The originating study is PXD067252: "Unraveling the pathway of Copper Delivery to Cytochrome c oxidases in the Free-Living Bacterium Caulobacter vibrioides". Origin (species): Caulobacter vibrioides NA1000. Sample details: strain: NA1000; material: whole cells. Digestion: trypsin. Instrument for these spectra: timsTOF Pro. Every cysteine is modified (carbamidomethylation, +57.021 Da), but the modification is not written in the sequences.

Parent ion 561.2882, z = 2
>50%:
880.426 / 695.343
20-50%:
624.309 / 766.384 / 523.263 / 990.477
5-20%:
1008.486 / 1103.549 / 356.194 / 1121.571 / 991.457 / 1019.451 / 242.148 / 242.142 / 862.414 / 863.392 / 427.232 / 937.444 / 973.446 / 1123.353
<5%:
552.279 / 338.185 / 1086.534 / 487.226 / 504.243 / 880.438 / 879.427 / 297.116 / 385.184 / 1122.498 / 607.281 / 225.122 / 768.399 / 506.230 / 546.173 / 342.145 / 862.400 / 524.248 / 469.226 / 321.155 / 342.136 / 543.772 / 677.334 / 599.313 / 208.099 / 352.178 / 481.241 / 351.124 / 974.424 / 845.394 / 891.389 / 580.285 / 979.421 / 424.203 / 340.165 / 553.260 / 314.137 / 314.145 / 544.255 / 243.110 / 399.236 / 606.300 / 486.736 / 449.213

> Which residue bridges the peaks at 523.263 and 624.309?
The residue matching the gap of 101.046 is threonine (T), residue mass 101.048.

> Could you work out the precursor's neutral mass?
The expression (m/z − 1.00728) × 2 evaluates to 1120.562 Da.

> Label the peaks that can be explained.
880.43,y8
695.34,y6
624.31,y5
766.38,y7
523.26,y4
990.48,y9-H2O
1008.49,y9
356.19,b3
1121.57,parent
991.46,y9-NH3
242.15,b2
862.41,y8-H2O
863.39,y8-NH3
427.23,b4
552.28,parent-H2O 2+
338.19,y2
385.18,int. QNAA
607.28,y5-NH3
225.12,b2-NH3
506.23,y4-NH3
321.16,y2-NH3
677.33,y6-H2O
599.31,b6
481.24,b5-NH3
314.15,int. QNA
243.11,int. QN
399.24,a4
606.30,y5-H2O
449.21,y3-NH3

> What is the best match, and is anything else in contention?
- IQNAATGQYR (confident)

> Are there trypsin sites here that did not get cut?
No missed sites.

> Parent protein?
DUF4198 domain-containing protein (CCNA_03157, A0A0H3CE32), residues 83 to 92.

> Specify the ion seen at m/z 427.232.
The peak at m/z 427.232 belongs to b4, i.e. the first 4 residues (IQNA), charge 1+.